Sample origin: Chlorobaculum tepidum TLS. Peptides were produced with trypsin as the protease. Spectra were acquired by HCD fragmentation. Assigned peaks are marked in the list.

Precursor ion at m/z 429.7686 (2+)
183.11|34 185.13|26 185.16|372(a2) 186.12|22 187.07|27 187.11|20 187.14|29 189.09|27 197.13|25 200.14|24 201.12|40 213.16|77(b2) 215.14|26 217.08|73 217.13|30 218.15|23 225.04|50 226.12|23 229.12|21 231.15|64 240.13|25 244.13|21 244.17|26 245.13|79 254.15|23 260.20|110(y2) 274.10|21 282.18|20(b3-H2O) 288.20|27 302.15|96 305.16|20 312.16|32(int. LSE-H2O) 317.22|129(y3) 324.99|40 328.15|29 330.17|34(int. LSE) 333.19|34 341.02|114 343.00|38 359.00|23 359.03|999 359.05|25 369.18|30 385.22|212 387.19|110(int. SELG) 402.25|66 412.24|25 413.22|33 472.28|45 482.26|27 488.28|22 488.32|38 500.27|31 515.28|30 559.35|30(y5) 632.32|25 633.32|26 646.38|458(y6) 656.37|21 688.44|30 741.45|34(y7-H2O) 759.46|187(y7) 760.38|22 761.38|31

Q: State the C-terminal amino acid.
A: It is lysine (K).

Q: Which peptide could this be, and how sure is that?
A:
#1 VLSELGLK	0.98

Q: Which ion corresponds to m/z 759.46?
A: The signal at m/z 759.46 corresponds to y7, namely the last 7 residues (LSELGLK), charge 1+.

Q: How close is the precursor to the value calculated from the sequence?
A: Compared with the calculated m/z (429.7684), the error amounts to +0.5 ppm.

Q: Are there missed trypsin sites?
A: Missed sites: 0.

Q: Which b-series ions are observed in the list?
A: b2.